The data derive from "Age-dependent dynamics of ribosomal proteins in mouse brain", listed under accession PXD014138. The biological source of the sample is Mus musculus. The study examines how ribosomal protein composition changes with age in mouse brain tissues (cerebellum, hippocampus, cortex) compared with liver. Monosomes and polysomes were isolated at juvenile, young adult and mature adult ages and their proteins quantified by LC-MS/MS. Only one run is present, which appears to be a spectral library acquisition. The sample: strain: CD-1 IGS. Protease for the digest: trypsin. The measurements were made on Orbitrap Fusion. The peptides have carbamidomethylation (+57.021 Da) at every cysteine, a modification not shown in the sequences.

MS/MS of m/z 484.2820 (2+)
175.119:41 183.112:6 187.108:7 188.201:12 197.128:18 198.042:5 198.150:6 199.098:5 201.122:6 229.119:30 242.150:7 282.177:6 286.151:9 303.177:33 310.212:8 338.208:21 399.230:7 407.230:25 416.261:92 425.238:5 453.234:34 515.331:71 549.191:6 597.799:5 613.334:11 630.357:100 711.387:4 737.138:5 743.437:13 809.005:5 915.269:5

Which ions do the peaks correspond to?
175.12 (y_1); 303.18 (y_2); 416.26 (y_3); 515.33 (y_4); 630.36 (y_5); 743.44 (y_6); 338.21 (b_3); 453.23 (b_4); 286.15 (y_2-NH3); 399.23 (y_3-NH3); 613.33 (y_5-NH3); 197.13 (a_2); 310.21 (a_3); 425.24 (a_4); 201.12 (int LD-CO); 229.12 (int LD); 242.15 (int LQ)

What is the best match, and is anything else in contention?
[-17.0265]-QLLDVLQR
P(correct): 99%

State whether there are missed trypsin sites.
No missed sites.